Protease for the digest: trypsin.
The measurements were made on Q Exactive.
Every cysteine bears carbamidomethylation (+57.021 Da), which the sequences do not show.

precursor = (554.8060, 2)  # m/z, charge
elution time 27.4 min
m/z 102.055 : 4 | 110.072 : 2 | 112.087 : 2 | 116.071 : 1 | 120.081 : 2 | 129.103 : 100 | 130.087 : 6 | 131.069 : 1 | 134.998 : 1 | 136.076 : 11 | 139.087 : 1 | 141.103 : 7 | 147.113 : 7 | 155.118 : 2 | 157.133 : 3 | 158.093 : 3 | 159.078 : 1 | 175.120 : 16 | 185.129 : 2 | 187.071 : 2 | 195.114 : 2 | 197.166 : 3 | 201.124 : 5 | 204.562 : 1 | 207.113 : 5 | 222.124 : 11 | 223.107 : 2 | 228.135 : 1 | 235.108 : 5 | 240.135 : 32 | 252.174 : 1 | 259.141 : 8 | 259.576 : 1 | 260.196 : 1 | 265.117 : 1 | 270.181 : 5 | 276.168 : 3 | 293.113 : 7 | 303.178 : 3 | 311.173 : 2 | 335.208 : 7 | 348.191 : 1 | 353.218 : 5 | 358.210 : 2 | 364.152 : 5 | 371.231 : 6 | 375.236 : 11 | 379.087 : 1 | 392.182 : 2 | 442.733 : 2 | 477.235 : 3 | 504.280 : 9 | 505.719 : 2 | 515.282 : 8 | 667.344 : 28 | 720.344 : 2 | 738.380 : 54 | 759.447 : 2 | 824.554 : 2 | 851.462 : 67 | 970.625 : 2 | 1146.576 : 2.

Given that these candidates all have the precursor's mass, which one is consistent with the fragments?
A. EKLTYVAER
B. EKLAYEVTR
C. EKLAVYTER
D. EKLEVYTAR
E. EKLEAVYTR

(B)
Counting the matched b and y ions gives 4 for A, 8 for B, 5 for C, 4 for D and 5 for E.

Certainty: very high, 99%
Ions assigned:
175.120 → y1
276.168 → y2
375.236 → y3
504.280 → y4
667.344 → y5
738.380 → y6
851.462 → y7
371.231 → b3
158.093 → y1-NH3
259.141 → y2-NH3
358.210 → y3-NH3
240.135 → b2-H2O
353.218 → b3-H2O
102.055 → a1
157.133 → LA-CO internal
185.129 → LA internal
201.124 → VT internal
207.113 → AY-CO internal
235.108 → AY internal
265.117 → YE-CO internal
293.113 → YE internal
348.191 → LAY internal
364.152 → AYE internal
392.182 → YEV internal
477.235 → LAYE internal
112.087 → imm. R-NH3
136.076 → imm. Y